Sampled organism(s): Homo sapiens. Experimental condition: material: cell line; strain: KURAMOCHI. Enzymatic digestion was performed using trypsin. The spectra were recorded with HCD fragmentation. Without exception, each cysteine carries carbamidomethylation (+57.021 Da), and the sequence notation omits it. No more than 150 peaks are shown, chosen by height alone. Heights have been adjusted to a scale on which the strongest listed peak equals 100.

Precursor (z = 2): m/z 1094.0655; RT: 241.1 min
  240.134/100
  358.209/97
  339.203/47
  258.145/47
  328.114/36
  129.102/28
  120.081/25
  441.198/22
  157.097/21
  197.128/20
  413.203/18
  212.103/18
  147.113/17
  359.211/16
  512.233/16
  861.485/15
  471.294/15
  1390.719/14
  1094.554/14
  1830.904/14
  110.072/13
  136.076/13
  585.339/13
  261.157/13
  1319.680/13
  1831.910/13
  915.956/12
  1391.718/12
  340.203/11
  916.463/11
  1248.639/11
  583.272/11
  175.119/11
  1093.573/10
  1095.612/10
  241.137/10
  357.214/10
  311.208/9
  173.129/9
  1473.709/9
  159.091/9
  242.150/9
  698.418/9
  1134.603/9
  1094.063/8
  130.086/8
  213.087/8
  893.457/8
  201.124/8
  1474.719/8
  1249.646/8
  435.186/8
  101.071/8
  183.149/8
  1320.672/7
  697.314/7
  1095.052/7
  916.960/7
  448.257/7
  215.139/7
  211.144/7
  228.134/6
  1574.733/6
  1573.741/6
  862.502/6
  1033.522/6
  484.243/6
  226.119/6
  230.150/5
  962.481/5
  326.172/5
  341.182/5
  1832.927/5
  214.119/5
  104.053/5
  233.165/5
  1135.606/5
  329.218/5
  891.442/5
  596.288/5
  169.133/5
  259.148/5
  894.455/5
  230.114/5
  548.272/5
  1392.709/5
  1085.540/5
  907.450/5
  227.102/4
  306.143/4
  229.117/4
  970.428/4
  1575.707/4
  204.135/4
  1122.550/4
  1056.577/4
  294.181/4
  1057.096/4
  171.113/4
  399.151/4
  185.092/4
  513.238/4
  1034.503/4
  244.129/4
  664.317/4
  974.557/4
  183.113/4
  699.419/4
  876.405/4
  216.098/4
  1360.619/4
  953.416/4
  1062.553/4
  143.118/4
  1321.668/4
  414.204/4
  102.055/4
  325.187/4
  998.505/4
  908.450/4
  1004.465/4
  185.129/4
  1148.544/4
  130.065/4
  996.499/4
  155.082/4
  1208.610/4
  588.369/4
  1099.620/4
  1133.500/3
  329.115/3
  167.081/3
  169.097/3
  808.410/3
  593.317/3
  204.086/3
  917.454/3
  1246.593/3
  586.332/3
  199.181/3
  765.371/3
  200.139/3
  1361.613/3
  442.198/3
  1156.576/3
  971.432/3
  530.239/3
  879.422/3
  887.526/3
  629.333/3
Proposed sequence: (carb)-LTVPDDIAANCIYLNIPNK
Confidence: 99%
Lower-ranked matches: nothing close
PTMs: carbamylation on the N-terminus
Intensity explained: 67%
Cleavages seen: 15 of 18
Organism: Homo sapiens
Measured neutral mass: 2186.116 Da
Order not fixed by the main ion series: P4-I7
Identified fragments:
147.113  y1
261.157  y2
358.209  y3
471.294  y4
585.339  y5
698.418  y6
861.485  y7
974.557  y8
1134.603  y9
1248.639  y10
1319.680  y11
1390.719  y12
1830.904  y16
915.956  y16(2+)
157.097  b1
258.145  b2
357.214  b3
130.086  y1-NH3
244.129  y2-NH3
341.182  y3-NH3
907.450  y16-NH3(2+)
240.134  b2-H2O
339.203  b3-H2O
129.102  a1
230.150  a2
329.218  a3
1085.540  precursor-NH3(2+)
1094.063  precursor(2+)
169.133  internal VP-CO
173.129  internal TV-CO
183.113  internal TV-H2O
183.149  internal IP-CO
185.092  internal PD-CO
185.129  internal IA
197.128  internal VP
200.139  internal LN-CO
201.124  internal TV
211.144  internal IP
212.103  internal PN
213.087  internal PD
228.134  internal LN
229.117  internal DI
325.187  internal NIP
328.114  internal PDD
413.203  internal TVPD
441.198  internal PDDI
512.233  internal PDDIA
583.272  internal PDDIAA
136.076  imm. Y
241.137  b2-H2O isotope
259.148  b2 isotope
329.115  internal PDD isotope
340.203  b3-H2O isotope
359.211  y3 isotope
414.204  internal TVPD isotope
442.198  internal PDDI isotope
513.238  internal PDDIA isotope
699.419  y6 isotope
916.463  y16(2+) isotope
916.960  y16(2+) 2nd isotope
917.454  y16(2+) 3rd isotope
1135.606  y9 isotope
1249.646  y10 isotope
1391.718  y12 isotope
1831.910  y16 isotope
1832.927  y16 2nd isotope